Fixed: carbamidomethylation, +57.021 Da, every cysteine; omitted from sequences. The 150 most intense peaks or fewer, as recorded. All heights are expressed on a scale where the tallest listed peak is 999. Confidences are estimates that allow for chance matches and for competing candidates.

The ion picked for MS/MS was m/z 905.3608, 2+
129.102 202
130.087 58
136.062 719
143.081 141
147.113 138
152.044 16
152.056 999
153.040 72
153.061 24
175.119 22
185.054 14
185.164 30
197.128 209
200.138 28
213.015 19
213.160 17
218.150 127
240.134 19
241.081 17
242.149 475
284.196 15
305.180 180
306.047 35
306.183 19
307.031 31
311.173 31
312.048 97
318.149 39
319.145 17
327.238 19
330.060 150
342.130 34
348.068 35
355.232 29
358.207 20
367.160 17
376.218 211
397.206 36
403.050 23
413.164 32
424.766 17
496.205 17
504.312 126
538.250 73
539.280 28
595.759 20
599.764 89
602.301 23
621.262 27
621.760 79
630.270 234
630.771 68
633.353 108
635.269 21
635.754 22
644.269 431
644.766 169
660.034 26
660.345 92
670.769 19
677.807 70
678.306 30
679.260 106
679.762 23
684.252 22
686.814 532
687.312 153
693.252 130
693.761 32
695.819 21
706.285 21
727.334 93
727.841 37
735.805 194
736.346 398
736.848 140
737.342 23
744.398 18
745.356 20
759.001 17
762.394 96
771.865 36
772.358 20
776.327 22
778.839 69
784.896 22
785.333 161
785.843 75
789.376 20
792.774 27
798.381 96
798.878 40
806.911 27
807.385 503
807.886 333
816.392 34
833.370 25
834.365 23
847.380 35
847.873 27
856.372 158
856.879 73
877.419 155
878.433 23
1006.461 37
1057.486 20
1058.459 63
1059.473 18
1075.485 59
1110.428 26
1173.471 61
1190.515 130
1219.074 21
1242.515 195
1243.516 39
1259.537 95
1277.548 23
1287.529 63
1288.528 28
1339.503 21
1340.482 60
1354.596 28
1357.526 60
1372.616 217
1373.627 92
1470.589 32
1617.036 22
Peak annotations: y1 = 147.11, y2 = 218.15, y3 = 305.18, y4 = 376.22, y5 = 504.31, y6 = 633.35, y7 = 762.39, y8 = 877.42, y9 = 1006.46, y10 = 1173.47, b2 = 143.08, b3 = 242.15, b4 = 355.23, y1-H2O = 129.10, y1-NH3 = 130.09, y2-H2O = 200.14, y4-H2O = 358.21, y10-H3PO4 = 1075.49, y10-H3PO4^2 = 538.25, y11-H3PO4 = 1190.52, y11-H3PO4^2 = 595.76, y12-H3PO4 = 1357.53, y12-H3PO4^2 = 679.26, y13-H3PO4 = 1470.59, y13-H3PO4^2 = 735.81, y14-H3PO4^2 = 785.33, b6-H3PO4 = 539.28, b7-H3PO4 = 706.29, a4 = 327.24, prec-H3PO4^2 = 856.37, int(AVL) = 284.20, y3 iso1 = 306.18, y12-H3PO4^2 iso1 = 679.76, prec-H3PO4^2 iso1 = 856.88
Candidates, best first:
  AAVLS[+79.9663]DS[+79.9663]EDEEKASAK, probability 0.99
Formula: C67H114N18O36P2 | Error: -2.6 ppm | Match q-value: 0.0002 | Protein match: Protein IWS1 homolog (IWS1, Q96ST2) | Organism: Homo sapiens | Measured neutral mass: 1808.707 Da | Order not shown by the fragments: S5-D6

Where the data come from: Source organism: Homo sapiens. Sample details: material: cancer cell line. Digestion was done with trypsin. Instrument: Q Exactive Plus; fragmentation: HCD.